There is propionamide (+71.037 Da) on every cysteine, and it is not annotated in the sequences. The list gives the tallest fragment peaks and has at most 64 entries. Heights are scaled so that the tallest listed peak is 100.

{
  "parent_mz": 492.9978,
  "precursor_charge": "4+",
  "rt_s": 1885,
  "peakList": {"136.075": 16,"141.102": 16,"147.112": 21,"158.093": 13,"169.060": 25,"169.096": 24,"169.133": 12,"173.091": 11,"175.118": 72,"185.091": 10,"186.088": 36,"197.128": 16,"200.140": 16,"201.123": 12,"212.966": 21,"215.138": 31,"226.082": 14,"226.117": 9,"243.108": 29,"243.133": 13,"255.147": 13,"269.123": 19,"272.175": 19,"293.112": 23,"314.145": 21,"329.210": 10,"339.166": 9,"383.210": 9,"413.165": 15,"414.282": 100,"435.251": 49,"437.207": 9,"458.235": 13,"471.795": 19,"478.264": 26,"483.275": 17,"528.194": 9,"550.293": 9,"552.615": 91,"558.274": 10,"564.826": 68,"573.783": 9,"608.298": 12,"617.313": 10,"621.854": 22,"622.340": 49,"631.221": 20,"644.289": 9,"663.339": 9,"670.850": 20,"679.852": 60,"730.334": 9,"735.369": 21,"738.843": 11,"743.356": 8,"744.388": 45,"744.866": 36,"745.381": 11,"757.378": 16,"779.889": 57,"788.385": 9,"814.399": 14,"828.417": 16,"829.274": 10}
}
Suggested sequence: GQGAPAEDDGEDVRGVLKR
Match confidence: confident, 99%
Modifications: none
Calculated mass: 1967.9661 Da
Cleavages seen: 10 of 18
Measured neutral mass: 1967.962 Da
Order not fixed by the main ion series: G1-Q2, A6-E7, G10-E11, V13-K18
Peak identities: 141.102 -> internal AP-CO; 158.093 -> a2; 169.060 -> b2-NH3; 169.096 -> internal AP; 175.118 -> y1; 186.088 -> b2; 200.140 -> y3-NH3++; 226.082 -> b3-NH3; 226.117 -> internal GAP; 243.108 -> b3; 314.145 -> b4; 413.165 -> internal PAED; 414.282 -> y7++; 471.795 -> y8++; 528.194 -> internal PAEDD; 552.615 -> y15+++; 564.826 -> y10++; 622.340 -> y11++; 670.850 -> y12-H2O++; 679.852 -> y12++; 735.369 -> y13-H2O++; 779.889 -> y14++; 828.417 -> y15++

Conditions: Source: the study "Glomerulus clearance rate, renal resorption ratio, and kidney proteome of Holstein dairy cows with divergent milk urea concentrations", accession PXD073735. Organism: Bos taurus. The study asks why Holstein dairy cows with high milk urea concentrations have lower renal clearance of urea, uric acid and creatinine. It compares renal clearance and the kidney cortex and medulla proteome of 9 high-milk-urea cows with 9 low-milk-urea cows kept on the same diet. The protease here was trypsin. Spectrometer: Q Exactive HF.